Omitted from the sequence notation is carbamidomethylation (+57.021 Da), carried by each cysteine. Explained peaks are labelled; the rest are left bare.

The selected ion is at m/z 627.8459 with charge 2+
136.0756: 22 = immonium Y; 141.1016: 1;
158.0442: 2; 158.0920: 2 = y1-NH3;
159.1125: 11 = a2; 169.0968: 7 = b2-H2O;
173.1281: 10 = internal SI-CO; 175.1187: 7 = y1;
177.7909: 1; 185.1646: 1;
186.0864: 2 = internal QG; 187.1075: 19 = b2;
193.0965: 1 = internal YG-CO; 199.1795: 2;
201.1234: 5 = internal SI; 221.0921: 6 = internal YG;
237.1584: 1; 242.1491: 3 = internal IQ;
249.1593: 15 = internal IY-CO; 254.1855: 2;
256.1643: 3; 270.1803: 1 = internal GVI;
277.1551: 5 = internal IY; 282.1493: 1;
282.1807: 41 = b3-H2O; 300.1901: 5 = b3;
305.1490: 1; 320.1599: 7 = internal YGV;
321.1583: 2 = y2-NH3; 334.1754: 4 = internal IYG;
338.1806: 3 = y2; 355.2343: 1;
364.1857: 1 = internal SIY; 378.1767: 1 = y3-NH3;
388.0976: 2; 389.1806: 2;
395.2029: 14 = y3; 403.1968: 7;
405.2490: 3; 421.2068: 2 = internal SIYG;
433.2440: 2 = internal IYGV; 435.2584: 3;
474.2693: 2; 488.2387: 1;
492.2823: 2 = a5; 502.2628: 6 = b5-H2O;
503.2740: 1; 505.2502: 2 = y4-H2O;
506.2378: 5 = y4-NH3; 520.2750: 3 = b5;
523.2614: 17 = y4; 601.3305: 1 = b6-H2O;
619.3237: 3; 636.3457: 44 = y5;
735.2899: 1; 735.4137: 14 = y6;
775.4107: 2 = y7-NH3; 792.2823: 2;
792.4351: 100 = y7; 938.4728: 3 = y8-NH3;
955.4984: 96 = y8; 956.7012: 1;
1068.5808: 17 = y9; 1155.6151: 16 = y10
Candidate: VSIYGVIQGYR, probability 0.99
PTMs: none
Molecular formula: C58H91N15O16
Precursor mass error: +0.3 ppm
Intensity explained: 92%
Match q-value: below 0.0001
Stretches of unproven order: none

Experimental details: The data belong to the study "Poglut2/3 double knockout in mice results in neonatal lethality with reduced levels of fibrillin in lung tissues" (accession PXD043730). The sample was taken from Mus musculus. Peptides were produced with trypsin as the protease. The mass spectrometer used was Q Exactive, with HCD as the fragmentation method.